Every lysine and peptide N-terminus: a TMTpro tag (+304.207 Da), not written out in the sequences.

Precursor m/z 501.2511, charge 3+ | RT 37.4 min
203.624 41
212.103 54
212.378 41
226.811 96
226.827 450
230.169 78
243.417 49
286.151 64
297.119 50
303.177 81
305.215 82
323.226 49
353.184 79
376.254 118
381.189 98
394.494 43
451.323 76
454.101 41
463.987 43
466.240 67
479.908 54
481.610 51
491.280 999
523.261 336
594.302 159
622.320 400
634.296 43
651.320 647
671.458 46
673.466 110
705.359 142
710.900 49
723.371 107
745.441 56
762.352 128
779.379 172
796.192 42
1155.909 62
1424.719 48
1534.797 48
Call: ADMTQGAGYQR
Certainty: very high
Modifications: only the fixed ones
Bonds covered: 9 of 10
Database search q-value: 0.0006
Source protein: Uncharacterized protein (Bd2369, Q6MKL9)
Precursor neutral mass: 1500.731 Da
Order not shown by the fragments: Q10-R11
Marked peaks:
mz,ion
303.177,y2
466.240,y3
523.261,y4
594.302,y5
651.320,y6
779.379,y7
376.254,b1
491.280,b2
622.320,b3
723.371,b4
286.151,y2-17
634.296,y6-17
762.352,y7-17
705.359,b4-18
305.215,whole tag

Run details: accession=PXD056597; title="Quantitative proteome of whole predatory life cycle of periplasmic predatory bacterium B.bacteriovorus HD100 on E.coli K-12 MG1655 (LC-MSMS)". Organism(s): Bdellovibrio bacteriovorus HD100. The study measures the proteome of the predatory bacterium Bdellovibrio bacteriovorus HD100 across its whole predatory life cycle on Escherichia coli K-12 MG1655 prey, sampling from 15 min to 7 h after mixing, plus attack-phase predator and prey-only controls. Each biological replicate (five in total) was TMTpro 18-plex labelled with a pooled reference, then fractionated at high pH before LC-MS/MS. Recorded for this sample: strain: HD100 and K-12 MG1655; material: cell pellet; genotype: wild type; medium: Ca/HEPES buffer. The digesting enzyme was trypsin. Instrument = Orbitrap Fusion Lumos.